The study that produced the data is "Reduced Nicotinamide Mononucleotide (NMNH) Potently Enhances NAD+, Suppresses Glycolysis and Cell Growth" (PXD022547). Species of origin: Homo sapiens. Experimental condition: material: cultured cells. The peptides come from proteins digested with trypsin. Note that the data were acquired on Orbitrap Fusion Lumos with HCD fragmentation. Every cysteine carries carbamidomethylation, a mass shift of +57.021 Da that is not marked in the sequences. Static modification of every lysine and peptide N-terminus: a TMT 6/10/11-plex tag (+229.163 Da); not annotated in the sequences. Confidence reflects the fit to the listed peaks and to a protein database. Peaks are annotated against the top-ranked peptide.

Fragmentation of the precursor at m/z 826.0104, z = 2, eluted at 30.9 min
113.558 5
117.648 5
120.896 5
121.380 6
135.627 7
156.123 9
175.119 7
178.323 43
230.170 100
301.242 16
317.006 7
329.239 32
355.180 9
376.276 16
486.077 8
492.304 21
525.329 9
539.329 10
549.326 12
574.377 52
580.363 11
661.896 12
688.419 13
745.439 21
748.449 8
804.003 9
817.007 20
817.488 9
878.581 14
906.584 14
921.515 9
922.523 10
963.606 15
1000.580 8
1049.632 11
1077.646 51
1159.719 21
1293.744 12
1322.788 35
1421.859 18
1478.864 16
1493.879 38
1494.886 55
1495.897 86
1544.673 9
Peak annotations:
ion	m/z
cleaved tag	230.170
a1	301.242
b1	329.239
y1	376.276
b2	492.304
b6²⁺	539.329
b3	549.326
y3	574.377
y7²⁺	580.363
y8²⁺	661.896
y4	688.419
y5	745.439
precursor-H2O²⁺	817.007
b4	906.584
b5	963.606
b6	1077.646
y7	1159.719
y8	1322.788
Rank 1: VYGKGNPTK [firm, 99%]
Calculated mass: 1650.0073 Da; Intensity explained: 52%; Backbone bonds with an ion: 7 of 8; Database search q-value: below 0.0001; Protein: Carbamoyl-phosphate synthase [ammonia], mitochondrial (CPS1, P31327); Residues: 211-219; Taxon: Homo sapiens